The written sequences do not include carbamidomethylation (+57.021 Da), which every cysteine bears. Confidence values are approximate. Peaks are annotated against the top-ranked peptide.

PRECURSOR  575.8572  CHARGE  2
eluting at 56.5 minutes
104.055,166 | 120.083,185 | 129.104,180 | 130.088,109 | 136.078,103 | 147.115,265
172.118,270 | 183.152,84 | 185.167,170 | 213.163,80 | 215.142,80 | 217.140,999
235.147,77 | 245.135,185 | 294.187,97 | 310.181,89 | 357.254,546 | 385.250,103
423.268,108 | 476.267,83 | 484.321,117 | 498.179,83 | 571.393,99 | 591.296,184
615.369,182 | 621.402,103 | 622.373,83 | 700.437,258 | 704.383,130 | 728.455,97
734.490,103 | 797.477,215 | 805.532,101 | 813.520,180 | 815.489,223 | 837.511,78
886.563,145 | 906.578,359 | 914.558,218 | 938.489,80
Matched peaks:
m/z 147.12: y1 +K
m/z 310.18: y2 +Y
m/z 423.27: y3 +L
m/z 621.40: y5 +VV
m/z 734.49: y6 +I
m/z 805.53: y7 +A
m/z 906.58: y8 +T
m/z 245.14: b2 +MI
m/z 728.46: b7
m/z 129.10: y1-18
m/z 130.09: y1-17
m/z 217.14: a2
m/z 385.25: internal-TAIV
m/z 104.06: immonium M
m/z 136.08: immonium Y
Call: MITAIVVLYK (99%)
Elemental formula: C55H95N11O13S
Calculated mass: 1149.6832 Da
Precursor error: +14.5 ppm
Backbone bonds with an ion: 7 of 9

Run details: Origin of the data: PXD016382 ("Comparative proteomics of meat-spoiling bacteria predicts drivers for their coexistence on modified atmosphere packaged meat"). Proteolysis was carried out with trypsin. The instrument was Q Exactive HF-X, and the fragmentation method was HCD.